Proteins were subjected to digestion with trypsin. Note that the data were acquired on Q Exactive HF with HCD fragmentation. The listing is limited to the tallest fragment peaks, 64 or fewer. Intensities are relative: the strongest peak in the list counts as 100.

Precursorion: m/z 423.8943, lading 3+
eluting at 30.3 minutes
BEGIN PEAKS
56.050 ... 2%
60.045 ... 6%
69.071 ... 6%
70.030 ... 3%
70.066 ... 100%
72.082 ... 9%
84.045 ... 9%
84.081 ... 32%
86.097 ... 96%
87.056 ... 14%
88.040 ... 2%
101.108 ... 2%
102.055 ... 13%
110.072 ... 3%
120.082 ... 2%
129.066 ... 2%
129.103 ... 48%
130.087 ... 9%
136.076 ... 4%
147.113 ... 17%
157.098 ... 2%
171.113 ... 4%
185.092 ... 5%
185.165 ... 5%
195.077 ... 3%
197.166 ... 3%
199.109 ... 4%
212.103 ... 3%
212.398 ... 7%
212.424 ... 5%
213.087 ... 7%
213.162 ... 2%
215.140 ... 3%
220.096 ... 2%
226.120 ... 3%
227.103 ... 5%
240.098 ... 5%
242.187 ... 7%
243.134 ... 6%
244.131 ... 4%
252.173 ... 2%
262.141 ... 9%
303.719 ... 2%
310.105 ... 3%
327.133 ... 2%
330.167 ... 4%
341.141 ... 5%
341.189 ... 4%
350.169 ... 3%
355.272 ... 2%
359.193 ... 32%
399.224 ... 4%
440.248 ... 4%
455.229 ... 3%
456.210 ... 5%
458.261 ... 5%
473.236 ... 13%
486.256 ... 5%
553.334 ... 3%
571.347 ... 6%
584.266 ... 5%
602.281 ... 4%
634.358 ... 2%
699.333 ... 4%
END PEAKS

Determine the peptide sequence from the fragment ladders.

Converting the precursor at m/z 423.8943 (3+) to neutral mass gives 1268.661 Da.

Stepping through the y ions from the C-terminus, beginning from water plus a proton (19.018):
y1 147.113: +128.095 = K
y2 262.141: +115.028 = D
y3 359.193: +97.052 = P
y4 473.236: +114.043 = N
y5 602.281: +129.045 = E
y6 699.333: +97.052 = P
The whole peptide (MH+) lies 570.34 above the last y ion, matching residues left unassigned

b ladder (N-terminus first), start = proton (1.007):
b2 242.187: +241.180 = a gap that fits K + L/I (order open)
b3 355.272: +113.085 = L/I
b5 571.347: +216.075 = a gap that fits C + L/I, or D + T, or E + S (order open)

So far the sequence reads (241.180 Da)L(216.075 Da)PENPDK, with masses in place of the unread parts. Read L as L or I.

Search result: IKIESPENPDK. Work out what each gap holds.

241.180: IK, 241.179 by calculation
216.075: ES, 216.075 by calculation
Total: 1268.661 Da calculated, 1268.661 Da from the precursor.

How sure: very strong, 99%
Explained peaks: y(1) (147.113) | y(2) (262.141) | y(3) (359.193) | y(4) (473.236) | y(5) (602.281) | y(6) (699.333) | y(6)^2 (350.169) | b(2) (242.187) | b(3) (355.272) | b(5) (571.347) | b(7)^2 (399.224) | y(1)-18 (129.103) | y(1)-17 (130.087) | y(2)-18 (244.131) | y(4)-18 (455.229) | y(4)-17 (456.210) | y(5)-18 (584.266) | b(5)-18 (553.334) | internal SP-28 (157.098) | internal SP (185.092) | internal PE-28 (199.109) | internal NP (212.103) | internal PD (213.087) | internal IE-28 (215.140) | internal PE (227.103) | internal IE (243.134) | internal NPD (327.133) | internal IES (330.167) | internal KIES (458.261) | S immonium (60.045) | P immonium (70.066) | E-18 immonium (84.045) | K-17 immonium (84.081) | L/I immonium (86.097) | N immonium (87.056) | D immonium (88.040) | K immonium (101.108) | E immonium (102.055)